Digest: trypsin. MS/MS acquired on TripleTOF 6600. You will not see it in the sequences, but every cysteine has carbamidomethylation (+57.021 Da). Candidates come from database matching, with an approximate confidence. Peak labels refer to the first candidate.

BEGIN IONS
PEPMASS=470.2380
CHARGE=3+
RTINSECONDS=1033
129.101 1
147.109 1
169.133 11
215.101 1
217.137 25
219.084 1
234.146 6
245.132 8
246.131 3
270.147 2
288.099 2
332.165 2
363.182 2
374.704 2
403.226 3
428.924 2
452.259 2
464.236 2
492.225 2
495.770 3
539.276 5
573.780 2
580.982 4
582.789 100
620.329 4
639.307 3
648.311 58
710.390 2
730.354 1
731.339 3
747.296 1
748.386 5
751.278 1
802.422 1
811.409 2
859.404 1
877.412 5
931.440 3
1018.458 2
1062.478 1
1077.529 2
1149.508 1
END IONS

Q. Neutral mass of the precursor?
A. By the relation M = (m/z − 1.00728) × 3, M is 1407.692 Da.

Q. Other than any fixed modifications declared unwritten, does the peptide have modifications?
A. No reportable modification.

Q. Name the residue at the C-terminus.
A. It is lysine (K).

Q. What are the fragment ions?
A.
234.146,y2
363.182,y3
492.225,y4
620.329,y5
748.386,y6
877.412,y7
1077.529,y9
539.276,y9 2+
582.789,y10 2+
648.311,y11 2+
245.132,b2
332.165,b3
129.101,y1-H2O
859.404,y7-H2O
573.780,y10-H2O 2+
639.307,y11-H2O 2+
217.137,a2
464.236,parent-H2O 3+

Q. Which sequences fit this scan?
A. {"IMSSIEQKEESK": 0.99}